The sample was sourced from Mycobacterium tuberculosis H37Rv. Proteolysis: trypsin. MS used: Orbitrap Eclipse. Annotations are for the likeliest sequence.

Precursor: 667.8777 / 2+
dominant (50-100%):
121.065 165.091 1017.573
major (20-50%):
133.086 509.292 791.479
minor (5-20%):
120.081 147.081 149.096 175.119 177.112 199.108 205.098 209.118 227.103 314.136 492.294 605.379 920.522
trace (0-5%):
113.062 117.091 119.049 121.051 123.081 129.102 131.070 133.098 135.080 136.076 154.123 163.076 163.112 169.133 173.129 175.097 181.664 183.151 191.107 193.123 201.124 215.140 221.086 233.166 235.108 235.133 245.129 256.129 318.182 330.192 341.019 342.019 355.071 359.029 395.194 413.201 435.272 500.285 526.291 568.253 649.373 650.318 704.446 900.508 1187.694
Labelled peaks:
* 175.12 = y1
* 435.27 = y3
* 492.29 = y4
* 605.38 = y5
* 704.45 = y6
* 791.48 = y7
* 920.52 = y8
* 1017.57 = y9
* 509.29 = y9^2
* 205.10 = b2
* 318.18 = b3
* 500.29 = y9-18^2
* 314.14 = internal-PES
* 413.20 = internal-PESV
* 526.29 = internal-PESVL
* 120.08 = Imm-F
Match: FGIPESVLGFLR
Probability correct: 99%
Mods: none; Elemental formula: C64H99N15O16; Mass error: +1.1 ppm; Share of listed intensity explained: 37%; Backbone bonds with an ion: 9 of 11; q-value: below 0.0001; From protein: Pyruvate carboxylase (pca, I6YEU0); Position in protein: 897-908; Observed mass: 1333.741 Da